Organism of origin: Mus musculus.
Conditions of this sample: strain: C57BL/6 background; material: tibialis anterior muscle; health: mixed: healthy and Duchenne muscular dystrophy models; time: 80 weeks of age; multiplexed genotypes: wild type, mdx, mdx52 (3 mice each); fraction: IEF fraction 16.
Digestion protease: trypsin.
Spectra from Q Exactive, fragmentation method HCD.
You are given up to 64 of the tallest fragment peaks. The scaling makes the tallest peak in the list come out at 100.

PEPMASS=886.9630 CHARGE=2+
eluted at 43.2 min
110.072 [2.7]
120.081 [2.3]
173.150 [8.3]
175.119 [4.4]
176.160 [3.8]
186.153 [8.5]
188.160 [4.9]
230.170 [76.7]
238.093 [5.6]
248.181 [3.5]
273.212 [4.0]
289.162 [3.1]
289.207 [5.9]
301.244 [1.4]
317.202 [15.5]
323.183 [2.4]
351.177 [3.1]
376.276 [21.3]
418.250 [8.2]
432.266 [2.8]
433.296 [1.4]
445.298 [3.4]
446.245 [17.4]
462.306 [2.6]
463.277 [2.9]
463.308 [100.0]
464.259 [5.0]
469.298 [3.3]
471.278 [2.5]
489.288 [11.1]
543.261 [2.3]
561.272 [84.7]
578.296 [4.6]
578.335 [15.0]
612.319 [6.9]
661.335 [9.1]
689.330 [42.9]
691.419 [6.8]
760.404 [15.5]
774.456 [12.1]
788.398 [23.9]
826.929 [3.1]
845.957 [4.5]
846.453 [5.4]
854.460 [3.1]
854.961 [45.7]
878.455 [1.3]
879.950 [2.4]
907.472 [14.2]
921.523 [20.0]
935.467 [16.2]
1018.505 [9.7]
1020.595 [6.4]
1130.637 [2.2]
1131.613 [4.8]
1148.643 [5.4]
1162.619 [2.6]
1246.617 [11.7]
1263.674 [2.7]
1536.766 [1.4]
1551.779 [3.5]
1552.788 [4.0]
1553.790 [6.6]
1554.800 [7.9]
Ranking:
1) [TMT6plex]-SEDQVFM[Oxidation]IDSK[TMT6plex], 99%
Mods: a TMT 6/10/11-plex tag on the N-terminus, oxidation on M7 and a TMT 6/10/11-plex tag on K11
Chemical formula: C71[13C]8H127N15[15N]2O26S
Theoretical neutral mass: 1771.9068 Da
Mass error: +2.6 ppm
Cleavages seen: 10 of 10
Protein: Semaphorin-3C (Sema3c, Q62181)
Location: 148-158
Taxon: Mus musculus
Precursor neutral mass: 1771.911 Da
Peak assignments: 120.08 is imm(F), 230.17 is cleaved tag, 289.21 is a1, 317.20 is b1, 376.28 is y1, 418.25 is a2, 445.30 is y2-H2O, 446.25 is b2, 463.31 is y2, 543.26 is b3-H2O, 561.27 is b3, 578.34 is y3, 661.34 is a4, 689.33 is b4, 691.42 is y4, 760.40 is a5, 774.46 is y5-CH4SO, 788.40 is b5, 854.96 is precursor-CH4SO^2, 878.46 is precursor-NH3^2, 907.47 is a6, 921.52 is y6-CH4SO, 935.47 is b6, 1018.51 is b7-CH4SO, 1020.60 is y7-CH4SO, 1246.62 is b9-CH4SO, 1263.67 is y9-CH4SO